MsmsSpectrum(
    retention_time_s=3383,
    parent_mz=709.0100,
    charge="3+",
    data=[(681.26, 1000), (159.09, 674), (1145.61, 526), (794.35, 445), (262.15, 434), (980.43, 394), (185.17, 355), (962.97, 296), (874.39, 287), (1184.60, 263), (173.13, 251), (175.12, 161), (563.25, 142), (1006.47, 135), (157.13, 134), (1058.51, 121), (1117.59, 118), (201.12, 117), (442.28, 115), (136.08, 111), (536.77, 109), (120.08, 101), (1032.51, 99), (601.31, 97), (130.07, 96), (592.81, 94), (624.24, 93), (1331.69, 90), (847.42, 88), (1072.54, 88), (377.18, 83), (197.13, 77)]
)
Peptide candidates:
* LSSSQRPEFLWIGC[Carbamidomethyl]SDSR [99%]
Modifications: carbamidomethylation on C14; Elemental formula: C91H141N27O30S; Theoretical neutral mass: 2124.0058 Da; Intensity explained: 68%; Protein: Carbonic anhydrase (BruAb2_0444, Q578R6); Residues: 39-56; Organism: Brucella abortus; Measured neutral mass: 2124.008 Da; Order not fixed by the main ion series: S3-F9, C14-S15
Fragment matches:
- immonium F, 120.08
- immonium W, 159.09
- a2, 173.13
- y1, 175.12
- b2, 201.12
- y2, 262.15
- y3, 377.18
- y5, 624.24
- y6, 681.26
- y7, 794.35
- y16^2, 962.97
- y8, 980.43
- y17^2, 1006.47
- b9, 1032.51
- b10, 1145.61
- b11, 1331.69

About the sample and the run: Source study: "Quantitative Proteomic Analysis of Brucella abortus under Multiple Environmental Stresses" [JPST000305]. Sample: Brucella abortus. Enzyme: trypsin. Acquisition instrument: Q Exactive.